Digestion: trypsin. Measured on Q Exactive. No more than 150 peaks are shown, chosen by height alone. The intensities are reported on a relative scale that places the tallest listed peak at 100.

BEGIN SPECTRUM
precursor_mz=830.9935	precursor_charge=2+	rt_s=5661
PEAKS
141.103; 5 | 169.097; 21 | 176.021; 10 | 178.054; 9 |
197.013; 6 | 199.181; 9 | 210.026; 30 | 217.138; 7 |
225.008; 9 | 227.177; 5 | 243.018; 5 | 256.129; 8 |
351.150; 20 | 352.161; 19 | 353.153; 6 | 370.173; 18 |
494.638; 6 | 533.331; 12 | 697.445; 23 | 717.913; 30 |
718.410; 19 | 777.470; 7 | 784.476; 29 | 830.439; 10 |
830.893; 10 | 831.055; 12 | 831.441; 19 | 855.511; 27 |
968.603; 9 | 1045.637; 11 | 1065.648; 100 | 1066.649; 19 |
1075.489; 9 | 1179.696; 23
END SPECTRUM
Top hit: LLPASNPLASPALVAAR [0.90]
PTMs: none | Chemical formula: C75H129N21O21 | Calculated mass: 1659.9672 Da | Share of listed intensity explained: 63% | Bond coverage: 7 of 16 | Order not fixed by the main ion series: P3-S5, P11-R17
Peak labels: internal-PA-28 (141.103), internal-PA (169.097), a(2) (199.181), b(2) (227.177), internal-PAS (256.129), internal-PASN (370.173), y(11)^2 (533.331), y(7) (697.445), y(15)^2 (717.913), y(15)^2+i (718.410), y(8) (784.476), y(9) (855.511), y(10) (968.603), y(11) (1065.648), y(11)+i (1066.649), y(12) (1179.696)